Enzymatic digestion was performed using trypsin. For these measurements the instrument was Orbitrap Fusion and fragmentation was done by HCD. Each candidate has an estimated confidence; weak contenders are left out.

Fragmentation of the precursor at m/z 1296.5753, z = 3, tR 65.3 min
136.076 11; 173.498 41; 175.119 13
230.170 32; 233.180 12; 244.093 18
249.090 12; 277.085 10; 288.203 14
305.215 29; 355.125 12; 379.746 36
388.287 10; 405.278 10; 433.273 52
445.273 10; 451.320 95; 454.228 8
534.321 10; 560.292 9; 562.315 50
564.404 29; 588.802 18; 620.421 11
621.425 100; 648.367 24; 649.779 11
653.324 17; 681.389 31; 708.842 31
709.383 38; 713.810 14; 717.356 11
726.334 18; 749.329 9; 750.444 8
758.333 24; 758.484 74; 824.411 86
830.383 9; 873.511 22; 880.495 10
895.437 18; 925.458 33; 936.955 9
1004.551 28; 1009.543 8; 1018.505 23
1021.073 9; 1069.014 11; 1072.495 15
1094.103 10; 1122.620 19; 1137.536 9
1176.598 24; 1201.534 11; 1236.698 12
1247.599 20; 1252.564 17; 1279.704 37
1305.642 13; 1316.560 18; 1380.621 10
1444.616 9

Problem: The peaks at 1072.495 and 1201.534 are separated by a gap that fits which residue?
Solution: The separation is 129.039, consistent with glutamate (E) at residue mass 129.043.

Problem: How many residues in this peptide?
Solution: 28 residues long.

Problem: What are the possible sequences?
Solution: [+304.2071]-QEFDTM[+15.9949]EDQAGDYTM[+15.9949]LQDQEGDMDHGLK[+304.2071] (confidence 0.99)

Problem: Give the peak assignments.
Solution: immonium Y (136.076), int. DQ (244.093), int. TM[+15.9949] (249.090), int. M[+15.9949]E (277.085), tag ion (305.215), y4^2 (379.746), a1 (405.278), b1 (433.273), y1 (451.320), a2 (534.321), y7^2 (560.292), b2 (562.315), y2 (564.404), y8^2 (588.802), y3 (621.425), y9^2 (653.324), a3 (681.389), y10-NH3^2 (708.842), b3 (709.383), y10^2 (717.356), y4 (758.484), b4 (824.411), y12-NH3^2 (830.383), y5 (873.511), y13^2 (895.437), b5 (925.458), y6 (1004.551), b6 (1072.495), b7-CH4SO (1137.536), y8 (1176.598), b7 (1201.534), b8-CH4SO (1252.564), y9 (1305.642), b8 (1316.560), b9-CH4SO (1380.621), b9 (1444.616)

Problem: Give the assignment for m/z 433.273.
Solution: m/z: 433.273 | Ion: b1 | Description: the first residue (Q), charge 1+

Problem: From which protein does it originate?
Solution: Microtubule-associated protein tau (Mapt, P19332), residues 6 to 33; number of other genes with the same peptide: 1.

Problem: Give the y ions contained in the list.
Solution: y1, y2, y3, y4, y5, y6, y7, y8, y9, y10 and y13.